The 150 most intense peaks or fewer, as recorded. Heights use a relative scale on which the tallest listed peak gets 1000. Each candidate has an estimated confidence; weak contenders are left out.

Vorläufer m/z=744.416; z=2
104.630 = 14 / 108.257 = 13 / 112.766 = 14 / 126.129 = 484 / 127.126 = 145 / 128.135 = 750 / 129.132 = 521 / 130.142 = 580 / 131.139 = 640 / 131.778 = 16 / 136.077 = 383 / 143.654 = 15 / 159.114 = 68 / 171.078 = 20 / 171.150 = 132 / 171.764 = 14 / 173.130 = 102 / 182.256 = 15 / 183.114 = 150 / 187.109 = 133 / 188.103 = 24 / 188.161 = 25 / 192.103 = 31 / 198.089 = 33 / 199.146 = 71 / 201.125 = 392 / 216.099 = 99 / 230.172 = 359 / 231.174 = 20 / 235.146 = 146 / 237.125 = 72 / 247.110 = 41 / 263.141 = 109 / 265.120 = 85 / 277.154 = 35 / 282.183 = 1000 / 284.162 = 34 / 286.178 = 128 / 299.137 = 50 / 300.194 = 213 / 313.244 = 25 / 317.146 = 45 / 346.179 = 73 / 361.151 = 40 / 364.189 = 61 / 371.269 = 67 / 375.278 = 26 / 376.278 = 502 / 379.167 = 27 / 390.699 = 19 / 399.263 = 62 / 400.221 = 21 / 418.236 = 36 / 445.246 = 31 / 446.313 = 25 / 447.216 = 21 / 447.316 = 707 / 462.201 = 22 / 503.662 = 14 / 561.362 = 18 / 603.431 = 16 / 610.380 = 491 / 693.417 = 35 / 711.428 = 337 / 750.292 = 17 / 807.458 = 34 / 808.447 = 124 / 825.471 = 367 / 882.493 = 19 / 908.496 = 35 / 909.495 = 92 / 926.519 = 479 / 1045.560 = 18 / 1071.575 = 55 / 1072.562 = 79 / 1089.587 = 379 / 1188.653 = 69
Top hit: LSVVYTNTYAK[TMT6plex]
Confidence in the match: 99%
Mods: a TMT 6/10/11-plex tag on K11
Chemical formula: C66[13C]4H111N14[15N]O20
Theoretical neutral mass: 1486.8234 Da
Share of listed intensity explained: 95%
Bond coverage: 9 of 10
Species: Mus musculus
Marked peaks: reporter 126.129 | reporter 127.126 | reporter 128.135 | reporter 129.132 | reporter 130.142 | reporter 131.139 | immonium Y 136.077 | int SV-CO 159.114 | int VV-CO 171.150 | a2 173.130 | b2-H2O 183.114 | int SV 187.109 | int TN-CO 188.103 | int TN-H2O 198.089 | int VV 199.146 | b2 201.125 | int TN 216.099 | cleaved tag 230.172 | cleaved tag isotope 231.174 | int VY-CO 235.146 | int YT-CO 237.125 | int YT-H2O 247.110 | int VY 263.141 | int YT 265.120 | b3-H2O 282.183 | int SVV 286.178 | int TNT-H2O 299.137 | b3 300.194 | int TNT 317.146 | int VYT-H2O 346.179 | int YTN-H2O 361.151 | int VYT 364.189 | a4 371.269 | y1 376.278 | int YTN 379.167 | b4 399.263 | y2 447.316 | y3 610.380 | y4-H2O 693.417 | y4 711.428 | y5-H2O 807.458 | y5-NH3 808.447 | y5 825.471 | y6-NH3 909.495 | y6 926.519 | y7-H2O 1071.575 | y7-NH3 1072.562 | y7 1089.587 | y8 1188.653

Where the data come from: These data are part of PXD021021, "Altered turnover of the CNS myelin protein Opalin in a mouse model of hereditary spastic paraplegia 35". Species: Mus musculus. Conditions of this sample: material: brain myelin; mixed conditions: wild type and FA2H knockout at 6, 13 and 17 months. Digested with trypsin. MS instrument: LTQ Orbitrap Velos. Processing: isotope clusters collapsed and converted to charge 1; other peaks left as measured.